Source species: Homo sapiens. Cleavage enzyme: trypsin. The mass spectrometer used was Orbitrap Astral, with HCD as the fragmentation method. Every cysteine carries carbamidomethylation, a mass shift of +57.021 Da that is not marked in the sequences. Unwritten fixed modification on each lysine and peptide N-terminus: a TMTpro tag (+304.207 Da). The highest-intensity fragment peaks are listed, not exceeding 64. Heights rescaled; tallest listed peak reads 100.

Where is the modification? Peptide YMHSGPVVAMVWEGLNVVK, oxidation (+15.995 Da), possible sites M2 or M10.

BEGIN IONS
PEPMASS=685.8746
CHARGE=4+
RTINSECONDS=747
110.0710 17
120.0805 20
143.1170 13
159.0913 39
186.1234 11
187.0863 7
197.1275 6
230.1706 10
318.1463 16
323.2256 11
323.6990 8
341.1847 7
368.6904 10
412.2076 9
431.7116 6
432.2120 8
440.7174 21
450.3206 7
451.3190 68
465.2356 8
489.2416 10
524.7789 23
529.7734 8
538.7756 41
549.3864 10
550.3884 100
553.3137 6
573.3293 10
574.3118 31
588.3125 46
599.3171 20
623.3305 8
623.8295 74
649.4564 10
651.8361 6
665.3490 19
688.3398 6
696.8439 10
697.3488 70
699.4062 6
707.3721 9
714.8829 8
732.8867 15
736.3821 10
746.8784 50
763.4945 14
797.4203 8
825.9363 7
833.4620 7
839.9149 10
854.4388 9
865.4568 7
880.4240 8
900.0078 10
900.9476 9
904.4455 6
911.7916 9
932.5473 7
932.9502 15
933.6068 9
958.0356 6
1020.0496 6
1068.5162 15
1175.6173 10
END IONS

Take b7²⁺ at 538.7756, b8²⁺ at 588.3125 and b9²⁺ at 623.8295: this evidence fits M10 and not M2. Position of the modification: M10. Written out: YMHSGPVVAM[+15.9949]VWEGLNVVK.

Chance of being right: 99%
Identified fragments: y2 550.39; b9²⁺ 623.83; b10²⁺ 697.35; y1 451.32; b11²⁺ 746.88; b8²⁺ 588.31; b7²⁺ 538.78; imm W 159.09; b5²⁺ 440.72; b2 599.32; imm H 110.07; int. VAM[+15.9949] 318.15; b14²⁺ 932.95; y4 763.49; b3 736.38; b12²⁺ 839.91; b8 1175.62; b6²⁺ 489.24; y3 649.46; b3²⁺ 368.69; y6 933.61; b4²⁺ 412.21; b7-H2O²⁺ 529.77; b5 880.42; int. PV 197.13; b5-H2O²⁺ 431.71; b13²⁺ 904.45; b10-H2O²⁺ 688.34